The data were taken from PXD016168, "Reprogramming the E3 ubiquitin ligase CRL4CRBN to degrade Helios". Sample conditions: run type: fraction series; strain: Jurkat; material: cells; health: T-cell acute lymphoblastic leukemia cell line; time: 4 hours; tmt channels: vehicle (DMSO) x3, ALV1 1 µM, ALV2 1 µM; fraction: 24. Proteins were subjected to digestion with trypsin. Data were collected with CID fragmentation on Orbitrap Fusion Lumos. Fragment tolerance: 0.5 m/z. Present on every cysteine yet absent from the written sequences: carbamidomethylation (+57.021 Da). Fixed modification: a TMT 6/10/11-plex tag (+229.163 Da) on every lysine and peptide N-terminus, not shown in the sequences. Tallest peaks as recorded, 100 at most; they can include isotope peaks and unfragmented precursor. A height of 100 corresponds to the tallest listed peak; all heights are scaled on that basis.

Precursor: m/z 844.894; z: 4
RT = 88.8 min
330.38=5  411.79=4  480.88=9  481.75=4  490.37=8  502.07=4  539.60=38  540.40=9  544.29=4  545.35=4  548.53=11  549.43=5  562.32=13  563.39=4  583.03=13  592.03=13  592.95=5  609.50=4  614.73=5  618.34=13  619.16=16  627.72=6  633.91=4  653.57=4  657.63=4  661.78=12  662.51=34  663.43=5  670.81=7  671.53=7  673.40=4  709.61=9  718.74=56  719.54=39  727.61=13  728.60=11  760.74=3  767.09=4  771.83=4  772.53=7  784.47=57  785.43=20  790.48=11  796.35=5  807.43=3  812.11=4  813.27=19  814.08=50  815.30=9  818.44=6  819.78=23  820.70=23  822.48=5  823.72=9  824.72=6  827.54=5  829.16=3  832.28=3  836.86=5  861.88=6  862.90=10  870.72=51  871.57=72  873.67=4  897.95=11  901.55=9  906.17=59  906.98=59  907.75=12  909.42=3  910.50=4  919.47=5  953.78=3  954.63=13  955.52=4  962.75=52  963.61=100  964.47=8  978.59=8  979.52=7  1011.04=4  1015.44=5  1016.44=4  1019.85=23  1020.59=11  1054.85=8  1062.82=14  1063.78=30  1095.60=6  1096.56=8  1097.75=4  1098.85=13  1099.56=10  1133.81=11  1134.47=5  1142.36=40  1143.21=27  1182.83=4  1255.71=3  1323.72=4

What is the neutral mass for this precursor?
3375.547 Da, obtained as 4 × (m/z − 1.00728).

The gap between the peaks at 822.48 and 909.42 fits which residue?
The distance between the peaks is 86.94, which fits the residue mass of serine (S), 87.03.

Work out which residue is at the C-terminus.
R, arginine.

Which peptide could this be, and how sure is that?
SSASPYSSVSASLIANGDSTSTCGMHSSGVSR
Confidence: confident
Alternative assignments: none

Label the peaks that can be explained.
544.29 b4-H2O, 562.32 b4, 563.39 b4 13C, 592.03 b10++ or y6, 727.61 y14++ or b13++, 813.27 y16++, 822.48 b6, 823.72 y25+++, 870.72 y17++, 906.17 y18++, 909.42 b7, 962.75 b18++ or y19++, 1062.82 y21++, 1095.60 b9

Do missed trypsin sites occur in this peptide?
No missed sites.